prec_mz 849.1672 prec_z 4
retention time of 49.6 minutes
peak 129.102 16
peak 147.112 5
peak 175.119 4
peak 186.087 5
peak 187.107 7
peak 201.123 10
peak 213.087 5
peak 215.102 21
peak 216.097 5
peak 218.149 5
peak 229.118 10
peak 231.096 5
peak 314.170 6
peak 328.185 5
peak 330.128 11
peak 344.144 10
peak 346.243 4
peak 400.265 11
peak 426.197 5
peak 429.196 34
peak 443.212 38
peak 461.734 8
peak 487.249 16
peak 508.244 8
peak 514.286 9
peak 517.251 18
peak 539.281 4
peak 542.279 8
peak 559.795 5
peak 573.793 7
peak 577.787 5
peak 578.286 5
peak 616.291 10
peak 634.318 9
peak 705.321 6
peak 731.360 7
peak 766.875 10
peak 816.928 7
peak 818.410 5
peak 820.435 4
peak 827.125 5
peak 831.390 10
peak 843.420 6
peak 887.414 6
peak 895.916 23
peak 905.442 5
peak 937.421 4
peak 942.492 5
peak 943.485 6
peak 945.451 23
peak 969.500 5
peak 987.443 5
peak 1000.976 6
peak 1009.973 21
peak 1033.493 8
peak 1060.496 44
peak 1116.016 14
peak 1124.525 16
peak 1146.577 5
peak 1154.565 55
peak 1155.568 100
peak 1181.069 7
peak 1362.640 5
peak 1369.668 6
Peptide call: KKM[Oxidation]DADLSQLQTEVEEAVQEC[Carbamidomethyl]RNAEEKAK
Assignment confidence: 99%
Calculated mass: 3392.6188 Da
Explained intensity: 45%
Backbone bonds with an ion: 17 of 28
Peak annotations:
m/z 129.102: b2++
m/z 147.112: y1+
m/z 201.123: y2-NH3+
m/z 218.149: y2+
m/z 330.128: int EEA
m/z 346.243: y3+
m/z 429.196: int VEEA
m/z 508.244: b9-H2O++
m/z 517.251: b9++
m/z 573.793: b10++
m/z 578.286: b15+++
m/z 705.321: b6+
m/z 731.360: y12++
m/z 766.875: y13++
m/z 818.410: b7+
m/z 831.390: y14++
m/z 895.916: y15++
m/z 905.442: b8+
m/z 945.451: y16++
m/z 969.500: b9-CH4SO+
m/z 1000.976: y17-H2O++
m/z 1009.973: y17++
m/z 1033.493: b9+
m/z 1060.496: y18++
m/z 1116.016: y19-NH3++
m/z 1124.525: y19++
m/z 1146.577: b10+
m/z 1181.069: y20++
m/z 1362.640: y11+

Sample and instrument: Sampled organism(s): Homo sapiens. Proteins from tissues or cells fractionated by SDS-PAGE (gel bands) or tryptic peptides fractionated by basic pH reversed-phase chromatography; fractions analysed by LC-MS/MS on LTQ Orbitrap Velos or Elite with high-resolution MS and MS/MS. Recorded for this sample: clinical group: histologically normal; time: fetal; material: heart; extract: basic reversed-phase peptide fractionation; method: basic reversed-phase fractionation, LTQ Orbitrap Elite; fraction: 27. Protein digestion was performed with trypsin. Frag. method: HCD.